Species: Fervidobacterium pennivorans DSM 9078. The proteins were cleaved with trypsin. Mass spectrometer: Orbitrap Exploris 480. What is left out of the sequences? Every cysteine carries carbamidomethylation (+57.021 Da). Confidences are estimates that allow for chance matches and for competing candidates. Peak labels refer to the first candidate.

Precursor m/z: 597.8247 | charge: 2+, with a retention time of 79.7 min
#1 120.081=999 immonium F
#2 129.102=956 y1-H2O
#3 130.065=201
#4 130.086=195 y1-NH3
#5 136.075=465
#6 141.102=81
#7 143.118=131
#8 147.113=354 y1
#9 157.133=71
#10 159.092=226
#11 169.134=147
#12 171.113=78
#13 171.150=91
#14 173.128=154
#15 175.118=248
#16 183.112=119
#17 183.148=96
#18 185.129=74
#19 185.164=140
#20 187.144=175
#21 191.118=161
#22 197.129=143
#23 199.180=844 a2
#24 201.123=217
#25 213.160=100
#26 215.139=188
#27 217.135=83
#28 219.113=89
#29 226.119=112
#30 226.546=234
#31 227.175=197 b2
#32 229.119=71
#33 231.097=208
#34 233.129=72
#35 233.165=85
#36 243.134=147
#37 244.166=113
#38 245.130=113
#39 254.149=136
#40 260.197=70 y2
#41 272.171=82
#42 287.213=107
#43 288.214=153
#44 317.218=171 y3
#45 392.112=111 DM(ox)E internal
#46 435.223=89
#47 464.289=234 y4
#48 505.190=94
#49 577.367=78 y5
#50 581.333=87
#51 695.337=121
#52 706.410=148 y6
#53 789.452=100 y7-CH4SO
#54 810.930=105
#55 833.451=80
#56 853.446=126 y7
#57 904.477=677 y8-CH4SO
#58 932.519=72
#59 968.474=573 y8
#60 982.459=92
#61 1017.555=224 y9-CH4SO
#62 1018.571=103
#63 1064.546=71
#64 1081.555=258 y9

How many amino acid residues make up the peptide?
10 residues.

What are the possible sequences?
ILDM(ox)EIFGLK, almost certain, 99%

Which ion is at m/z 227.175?
m/z 227.175 is identified as b2, representing the first 2 residues (IL), charge 1+.